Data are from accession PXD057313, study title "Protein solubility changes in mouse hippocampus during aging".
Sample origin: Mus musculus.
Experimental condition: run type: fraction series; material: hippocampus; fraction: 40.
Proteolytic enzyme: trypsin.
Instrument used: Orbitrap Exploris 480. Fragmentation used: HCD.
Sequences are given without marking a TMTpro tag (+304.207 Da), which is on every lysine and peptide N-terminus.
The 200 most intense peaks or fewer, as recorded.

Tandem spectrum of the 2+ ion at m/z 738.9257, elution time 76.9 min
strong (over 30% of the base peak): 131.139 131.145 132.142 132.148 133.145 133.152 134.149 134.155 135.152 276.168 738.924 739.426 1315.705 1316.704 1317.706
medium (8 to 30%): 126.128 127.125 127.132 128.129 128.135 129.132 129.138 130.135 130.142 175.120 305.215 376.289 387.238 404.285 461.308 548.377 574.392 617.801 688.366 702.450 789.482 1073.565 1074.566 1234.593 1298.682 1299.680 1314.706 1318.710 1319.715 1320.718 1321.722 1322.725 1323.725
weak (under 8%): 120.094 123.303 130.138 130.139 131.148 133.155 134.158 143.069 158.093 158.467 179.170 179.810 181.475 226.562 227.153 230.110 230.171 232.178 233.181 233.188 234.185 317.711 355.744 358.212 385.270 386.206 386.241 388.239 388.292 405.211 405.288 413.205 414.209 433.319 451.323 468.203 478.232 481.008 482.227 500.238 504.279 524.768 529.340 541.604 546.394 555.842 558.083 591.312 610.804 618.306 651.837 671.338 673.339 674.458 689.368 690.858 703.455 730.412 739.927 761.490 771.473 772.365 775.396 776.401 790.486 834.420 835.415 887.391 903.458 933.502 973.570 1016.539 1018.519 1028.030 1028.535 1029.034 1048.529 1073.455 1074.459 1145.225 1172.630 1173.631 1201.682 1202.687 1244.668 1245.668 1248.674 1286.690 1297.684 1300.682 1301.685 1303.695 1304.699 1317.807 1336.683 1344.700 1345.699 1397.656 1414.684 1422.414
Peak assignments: 175.120 [y1], 276.168 [y2], 405.211 [y3], 504.279 [y4], 591.312 [y5], 688.366 [y6], 775.396 [y7], 903.458 [y8], 1016.539 [y9], 1073.565 [y10], 404.285 [b1], 461.308 [b2], 574.392 [b3], 702.450 [b4], 789.482 [b5], 973.570 [b7], 1201.682 [b9], 158.093 [y1-NH3], 671.338 [y6-NH3], 771.473 [b5-H2O], 376.289 [a1], 546.394 [a3], 674.458 [a4], 761.490 [a5], 730.412 [precursor-NH3++], 738.924 [precursor++], 386.206 [int GLQS], 413.205 [int PSVE], 305.215 [whole tag], 126.128 [tag reporter], 127.125 [tag reporter], 127.132 [tag reporter], 128.129 [tag reporter], 128.135 [tag reporter], 129.132 [tag reporter], 129.138 [tag reporter], 130.135 [tag reporter], 130.138 [tag reporter], 130.139 [tag reporter], 130.142 [tag reporter], 131.139 [tag reporter], 131.145 [tag reporter], 131.148 [tag reporter], 132.142 [tag reporter], 132.148 [tag reporter], 133.145 [tag reporter], 133.152 [tag reporter], 133.155 [tag reporter], 134.149 [tag reporter], 134.155 [tag reporter], 134.158 [tag reporter], 135.152 [tag reporter], 405.288 [b1 M+1], 414.209 [int PSVE M+1], 689.368 [y6 M+1], 703.455 [b4 M+1], 739.426 [precursor++ M+1], 739.927 [precursor++ M+2], 776.401 [y7 M+1], 790.486 [b5 M+1], 1074.566 [y10 M+1], 1202.687 [b9 M+1]
Assignment: VGLQSPSVETR [almost certain]
Elemental formula: C57[13C]7H110N16[15N]2O21; Monoisotopic mass: 1475.8268 Da; Share of listed intensity explained: 66%; Bonds covered: 10 of 10; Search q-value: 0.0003; Protein match: Cullin-9 (Cul9, Q80TT8); Location: 2436-2446; Species: Mus musculus; Order not shown by the fragments: none